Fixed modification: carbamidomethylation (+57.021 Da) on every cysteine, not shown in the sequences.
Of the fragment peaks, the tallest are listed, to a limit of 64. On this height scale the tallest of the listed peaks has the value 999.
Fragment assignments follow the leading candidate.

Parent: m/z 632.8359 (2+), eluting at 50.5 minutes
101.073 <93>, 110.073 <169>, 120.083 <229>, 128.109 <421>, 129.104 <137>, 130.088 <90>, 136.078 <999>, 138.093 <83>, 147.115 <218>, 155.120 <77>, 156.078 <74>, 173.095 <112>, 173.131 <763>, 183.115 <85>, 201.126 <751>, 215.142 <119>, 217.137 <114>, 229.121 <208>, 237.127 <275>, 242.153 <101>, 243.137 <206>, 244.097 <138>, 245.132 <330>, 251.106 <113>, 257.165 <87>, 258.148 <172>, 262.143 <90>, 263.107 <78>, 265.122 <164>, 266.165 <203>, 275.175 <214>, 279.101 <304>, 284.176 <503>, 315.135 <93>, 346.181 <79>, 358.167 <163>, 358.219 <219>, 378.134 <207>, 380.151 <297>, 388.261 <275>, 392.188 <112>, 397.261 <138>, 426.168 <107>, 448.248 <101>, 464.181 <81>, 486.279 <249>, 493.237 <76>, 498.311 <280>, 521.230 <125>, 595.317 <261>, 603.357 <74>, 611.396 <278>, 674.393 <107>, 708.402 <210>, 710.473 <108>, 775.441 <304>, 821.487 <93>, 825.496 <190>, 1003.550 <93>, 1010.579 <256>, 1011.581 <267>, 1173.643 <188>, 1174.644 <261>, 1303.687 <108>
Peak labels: immonium Q = 101.073 | immonium F = 120.083 | y1-H2O = 129.104 | y1-NH3 = 130.088 | y1 = 147.115 | a2 = 173.095 | y2 = 262.143 | b4-H2O = 426.168 | y4 = 448.248 | y5 = 595.317 | y6 = 708.402 | y7 = 821.487
Match: EADQLIFSVDK (confidence 90%)
PTMs: none | Chemical formula: C56H89N13O20 | Theoretical neutral mass: 1263.6347 Da | Matched intensity: 13% | Bonds covered: 6 of 10 | Source protein: Chaperone protein DnaK (dnaK, A0A1D2KP24) | Position in protein: 508-518 | Taxon: Brochothrix thermosphacta | Observed mass: 1263.657 Da | Peptide ends: one end was not made by the enzyme | Stretches of unproven order: E1-Q4, S8-V9

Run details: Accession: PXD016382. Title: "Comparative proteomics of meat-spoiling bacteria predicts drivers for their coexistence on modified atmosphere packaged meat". Experimental condition: material: bacterial cells; medium: meat simulation medium; time: exponential growth phase. Proteins were cut into peptides with trypsin. Which instrument and fragmentation? Q Exactive HF-X and HCD.